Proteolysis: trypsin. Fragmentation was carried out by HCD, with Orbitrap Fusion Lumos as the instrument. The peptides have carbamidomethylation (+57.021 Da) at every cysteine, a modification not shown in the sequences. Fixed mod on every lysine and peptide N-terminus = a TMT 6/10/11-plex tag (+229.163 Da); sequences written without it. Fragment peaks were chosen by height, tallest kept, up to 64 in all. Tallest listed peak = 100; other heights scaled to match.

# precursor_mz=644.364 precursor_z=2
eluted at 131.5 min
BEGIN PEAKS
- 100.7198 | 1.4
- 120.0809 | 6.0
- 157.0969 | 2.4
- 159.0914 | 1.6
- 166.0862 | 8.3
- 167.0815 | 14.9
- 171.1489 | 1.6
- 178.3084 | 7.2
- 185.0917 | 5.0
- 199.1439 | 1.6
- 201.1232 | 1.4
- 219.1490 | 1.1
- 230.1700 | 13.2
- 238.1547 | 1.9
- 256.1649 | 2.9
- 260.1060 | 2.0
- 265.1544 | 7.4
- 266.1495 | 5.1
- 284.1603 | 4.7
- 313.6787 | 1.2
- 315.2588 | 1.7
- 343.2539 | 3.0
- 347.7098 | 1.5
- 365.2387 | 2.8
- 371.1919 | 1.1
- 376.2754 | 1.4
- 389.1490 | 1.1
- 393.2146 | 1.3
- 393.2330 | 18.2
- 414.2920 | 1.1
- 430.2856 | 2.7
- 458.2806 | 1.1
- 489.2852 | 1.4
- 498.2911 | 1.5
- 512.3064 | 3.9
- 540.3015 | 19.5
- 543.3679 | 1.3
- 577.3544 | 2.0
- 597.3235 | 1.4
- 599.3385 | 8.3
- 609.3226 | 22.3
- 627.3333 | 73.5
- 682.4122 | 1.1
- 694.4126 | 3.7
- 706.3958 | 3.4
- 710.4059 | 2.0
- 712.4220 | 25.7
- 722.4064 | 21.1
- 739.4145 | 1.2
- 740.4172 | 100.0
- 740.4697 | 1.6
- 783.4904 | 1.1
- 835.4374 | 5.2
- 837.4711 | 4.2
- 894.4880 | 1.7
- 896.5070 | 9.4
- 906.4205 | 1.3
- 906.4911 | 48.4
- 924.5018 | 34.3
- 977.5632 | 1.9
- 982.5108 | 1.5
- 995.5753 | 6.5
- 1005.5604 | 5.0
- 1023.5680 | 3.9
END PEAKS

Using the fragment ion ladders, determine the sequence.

Precursor: m/z 644.364; charge: 2+; neutral mass: 1286.713 Da.

b fragments, read from the N-terminus, starting with one proton (1.007):
b1 393.2330: +392.2257 = Y with the terminal +229.16
b2 540.3015: +147.0685 = F
b3 627.3333: +87.0318 = S
b4 740.4172: +113.0839 = L/I
b5 837.4711: +97.0539 = P
b6 924.5018: +87.0307 = S
b7 1023.5680: +99.0662 = V
MH+ - H2O - last b ion: 246.14 = maybe F + V; order not shown

Sequence with mass gaps: YFSLPSV[246.14]. L = Leu or Ile.

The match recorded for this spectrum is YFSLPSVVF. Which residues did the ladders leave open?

- VF: calculated 246.137, observed 246.14
Its calculated mass is 1286.711 Da, and the precursor gives 1286.713.

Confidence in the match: 0.99
Assigned peaks: 166.0862: y1 | 265.1544: y2 | 393.2330: b1 | 540.3015: b2 | 627.3333: b3 | 740.4172: b4 | 837.4711: b5 | 924.5018: b6 | 1023.5680: b7 | 609.3226: b3-18 | 722.4064: b4-18 | 906.4911: b6-18 | 1005.5604: b7-18 | 365.2387: a1 | 512.3064: a2 | 599.3385: a3 | 712.4220: a4 | 896.5070: a6 | 995.5753: a7 | 157.0969: internal PS-28 | 167.0815: internal PS-18 | 171.1489: internal VV-28 | 185.0917: internal PS | 199.1439: internal VV | 201.1232: internal SL | 266.1495: internal PSV-18 | 284.1603: internal PSV | 120.0809: Imm-F | 230.1700: cleaved tag